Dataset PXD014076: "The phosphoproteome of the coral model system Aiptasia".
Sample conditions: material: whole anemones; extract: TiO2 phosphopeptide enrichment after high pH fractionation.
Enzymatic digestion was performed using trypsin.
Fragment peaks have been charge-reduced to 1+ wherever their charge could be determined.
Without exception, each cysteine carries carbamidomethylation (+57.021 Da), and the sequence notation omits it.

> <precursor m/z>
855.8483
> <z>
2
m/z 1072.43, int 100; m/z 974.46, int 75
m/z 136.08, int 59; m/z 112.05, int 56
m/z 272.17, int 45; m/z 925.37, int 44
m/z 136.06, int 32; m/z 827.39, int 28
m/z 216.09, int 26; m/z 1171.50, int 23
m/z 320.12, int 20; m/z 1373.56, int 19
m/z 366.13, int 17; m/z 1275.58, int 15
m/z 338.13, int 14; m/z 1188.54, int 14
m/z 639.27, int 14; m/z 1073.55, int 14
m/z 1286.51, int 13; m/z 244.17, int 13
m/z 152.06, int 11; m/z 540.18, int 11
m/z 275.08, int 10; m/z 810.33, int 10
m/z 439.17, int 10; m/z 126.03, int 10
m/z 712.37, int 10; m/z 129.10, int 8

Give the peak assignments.
| m/z | ion |
|---|---|
| 1072.43 | y(8) |
| 974.46 | y(8)-H3PO4 |
| 136.08 | imm Y |
| 272.17 | y(2) |
| 925.37 | y(7) |
| 827.39 | y(7)-H3PO4 |
| 1171.50 | y(9) |
| 320.12 | b(3)-H2O |
| 1373.56 | y(11) |
| 366.13 | internal-YSD |
| 1275.58 | y(11)-H3PO4 |
| 338.13 | b(3) |
| 1188.54 | y(10)-H3PO4 |
| 639.27 | b(6) |
| 1286.51 | y(10) |
| 540.18 | b(5) |
| 810.33 | y(6) |
| 439.17 | y(3) |
| 712.37 | y(6)-H3PO4 |

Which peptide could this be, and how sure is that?
SSYSDVFDELES(ph)PR (0.99)